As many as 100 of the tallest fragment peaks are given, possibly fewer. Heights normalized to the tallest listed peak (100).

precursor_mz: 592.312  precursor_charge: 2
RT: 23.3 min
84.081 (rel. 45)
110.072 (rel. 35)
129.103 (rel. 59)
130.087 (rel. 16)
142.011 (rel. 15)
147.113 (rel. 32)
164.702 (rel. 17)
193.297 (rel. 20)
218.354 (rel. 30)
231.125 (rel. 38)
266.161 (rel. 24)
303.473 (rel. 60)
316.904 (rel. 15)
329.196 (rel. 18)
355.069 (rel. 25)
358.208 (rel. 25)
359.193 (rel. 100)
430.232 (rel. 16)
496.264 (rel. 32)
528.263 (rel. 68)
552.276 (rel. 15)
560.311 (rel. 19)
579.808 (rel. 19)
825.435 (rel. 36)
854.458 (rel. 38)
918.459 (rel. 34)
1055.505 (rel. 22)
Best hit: KHEIM(ox)VAPDK 99%
Mods: oxidation on M5
Formula: C51H86N14O16S
Calculated monoisotopic mass: 1182.6067 Da
Matched intensity: 64%
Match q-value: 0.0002
Source protein: Dynein light chain roadblock (robl, Q7KMS3)
Protein positions: 76-85
Species: Drosophila melanogaster
Fragment assignments: 147.113 -> y1, 359.193 -> y3, 430.232 -> y4, 918.459 -> y8, 528.263 -> y9^2, 266.161 -> b2, 825.435 -> b7, 129.103 -> y1-H2O, 130.087 -> y1-NH3, 854.458 -> y8-CH4SO, 496.264 -> y9-CH4SO^2, 560.311 -> precursor-CH4SO^2, 84.081 -> Imm-K-NH3, 110.072 -> Imm-H

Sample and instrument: Biological source: Drosophila melanogaster. Conditions of this sample: material: cultured cells; medium: Schneider's Drosophila medium; time: 48 h. Cleaved with trypsin. Mass spectrometer Q Exactive HF, fragmentation HCD.